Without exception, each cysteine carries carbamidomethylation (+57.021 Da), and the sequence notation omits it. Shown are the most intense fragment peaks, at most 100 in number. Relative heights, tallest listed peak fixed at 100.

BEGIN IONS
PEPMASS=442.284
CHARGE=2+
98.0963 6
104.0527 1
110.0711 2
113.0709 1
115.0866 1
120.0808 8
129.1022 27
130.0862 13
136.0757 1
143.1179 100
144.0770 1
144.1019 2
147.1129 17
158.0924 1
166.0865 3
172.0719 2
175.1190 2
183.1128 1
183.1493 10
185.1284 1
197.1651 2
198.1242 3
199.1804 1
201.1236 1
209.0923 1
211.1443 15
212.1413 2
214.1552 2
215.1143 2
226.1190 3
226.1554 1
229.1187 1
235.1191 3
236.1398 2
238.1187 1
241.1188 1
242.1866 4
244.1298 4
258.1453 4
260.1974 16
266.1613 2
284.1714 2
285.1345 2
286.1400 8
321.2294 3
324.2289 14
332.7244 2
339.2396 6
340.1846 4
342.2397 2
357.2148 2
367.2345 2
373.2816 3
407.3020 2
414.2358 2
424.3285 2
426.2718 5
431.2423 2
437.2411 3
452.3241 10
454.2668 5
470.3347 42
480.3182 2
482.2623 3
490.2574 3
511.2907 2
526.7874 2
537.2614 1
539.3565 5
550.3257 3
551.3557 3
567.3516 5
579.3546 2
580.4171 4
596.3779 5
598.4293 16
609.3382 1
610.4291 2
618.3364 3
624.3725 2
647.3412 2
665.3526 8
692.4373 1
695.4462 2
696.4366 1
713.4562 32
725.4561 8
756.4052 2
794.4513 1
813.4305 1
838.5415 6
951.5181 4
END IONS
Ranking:
  IVSNPLLK (0.55)
  KPSTPILK (0.05)
Another sequence also explains some of the peaks.
Measured neutral mass: 882.553 Da
Peak annotations, assuming the first:
- 147.1129: y1
- 260.1974: y2
- 373.2816: y3
- 470.3347: y4
- 414.2358: b4
- 511.2907: b5
- 624.3725: b6
- 129.1022: y1-H2O
- 130.0862: y1-NH3
- 242.1866: y2-H2O
- 452.3241: y4-H2O
- 567.3516: y5-NH3
- 596.3779: a6

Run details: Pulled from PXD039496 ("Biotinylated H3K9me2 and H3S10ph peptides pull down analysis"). Sample source (organism): Mus musculus. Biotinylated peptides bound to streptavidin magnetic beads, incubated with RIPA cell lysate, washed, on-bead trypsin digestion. Experimental condition: strain: EGFP-SSC cell line; material: spermatogonial stem cell lysate; treatment: H3K9me2 peptide bait; time: 48 h differentiation co-culture; extract: biotin-streptavidin peptide pull-down, on-bead digest. Proteins were proteolysed with trypsin. The instrument used was Orbitrap Fusion Lumos. Fragment m/z values are singly charged equivalents where a charge could be assigned, and as recorded otherwise.